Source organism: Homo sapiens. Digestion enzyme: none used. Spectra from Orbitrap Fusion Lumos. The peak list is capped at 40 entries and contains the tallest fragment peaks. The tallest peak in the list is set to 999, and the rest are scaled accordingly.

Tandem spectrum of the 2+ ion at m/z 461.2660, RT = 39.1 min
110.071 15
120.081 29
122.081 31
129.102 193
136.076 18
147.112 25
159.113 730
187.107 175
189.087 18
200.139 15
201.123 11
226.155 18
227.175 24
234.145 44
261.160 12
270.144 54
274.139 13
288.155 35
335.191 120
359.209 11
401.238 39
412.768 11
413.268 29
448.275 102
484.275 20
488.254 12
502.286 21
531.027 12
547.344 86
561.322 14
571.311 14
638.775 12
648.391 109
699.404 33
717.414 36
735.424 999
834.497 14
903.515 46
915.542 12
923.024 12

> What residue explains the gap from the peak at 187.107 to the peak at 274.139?
The gap equals 87.032 and corresponds to serine (S), which has a residue mass of 87.032.

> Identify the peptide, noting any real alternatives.
SVSTVLTSK
Assignment confidence: very strong

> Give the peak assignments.
y1 +K	147.11
y2 +S	234.15
y3 +T	335.19
y4 +L	448.28
y5 +V	547.34
y6 +T	648.39
y7 +S	735.42
y8 +V	834.50
b2 +SV	187.11
b3 +S	274.14
y1-H2O	129.10
y7-H2O	717.41
y7-H2O^2	359.21
a2	159.11
internal ST	189.09
internal TV	201.12
internal VST-H2O	270.14
internal VST	288.16
internal STVL	401.24

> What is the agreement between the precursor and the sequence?
Using the theoretical m/z of 461.2662, one obtains an error of -0.4 ppm.

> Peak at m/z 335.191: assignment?
At m/z 335.191: y3, corresponding to the last 3 residues (TSK), charge 1+.

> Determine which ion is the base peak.
m/z: 735.424 | Ion: y7 | Description: the last 7 residues (STVLTSK), charge 1+